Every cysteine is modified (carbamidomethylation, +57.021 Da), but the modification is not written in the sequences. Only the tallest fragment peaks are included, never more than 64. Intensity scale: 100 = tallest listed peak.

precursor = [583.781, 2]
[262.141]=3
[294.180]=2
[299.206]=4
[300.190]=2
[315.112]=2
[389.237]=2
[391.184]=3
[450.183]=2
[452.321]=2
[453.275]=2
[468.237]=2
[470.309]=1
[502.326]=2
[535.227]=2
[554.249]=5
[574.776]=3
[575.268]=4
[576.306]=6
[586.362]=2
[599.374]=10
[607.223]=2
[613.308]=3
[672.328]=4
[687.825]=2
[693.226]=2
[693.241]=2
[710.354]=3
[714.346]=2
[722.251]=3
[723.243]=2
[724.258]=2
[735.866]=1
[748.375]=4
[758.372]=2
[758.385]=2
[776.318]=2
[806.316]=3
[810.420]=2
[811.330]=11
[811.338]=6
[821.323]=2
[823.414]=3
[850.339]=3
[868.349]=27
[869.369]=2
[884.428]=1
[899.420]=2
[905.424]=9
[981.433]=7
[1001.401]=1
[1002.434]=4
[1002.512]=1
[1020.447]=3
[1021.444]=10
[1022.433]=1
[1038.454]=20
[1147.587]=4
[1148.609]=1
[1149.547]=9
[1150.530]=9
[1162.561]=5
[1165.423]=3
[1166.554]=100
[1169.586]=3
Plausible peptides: {"KGIGPCYEDK": 0.99}
Formula: C50H79N13O17S
Share of listed intensity explained: 65%
Protein: Adenylosuccinate synthetase (purA, A0A3M7L9B8)
Location: 130-139
Fragment matches:
262.141 y(2)
391.184 y(3)
554.249 y(4)
811.330 y(6)
868.349 y(7)
981.433 y(8)
1038.454 y(9)
299.206 b(3)
453.275 b(5)
613.308 b(6)
905.424 b(8)
1020.447 b(9)
850.339 y(7)-H2O
1021.444 y(9)-NH3
758.372 b(7)-H2O
1002.434 b(9)-H2O
574.776 p-H2O 2+
575.268 p-NH3 2+
1166.554 p
315.112 internal GPC

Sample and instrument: This one is from Chryseobacterium nematophagum. The digest was prepared with trypsin. For these measurements the instrument was timsTOF HT.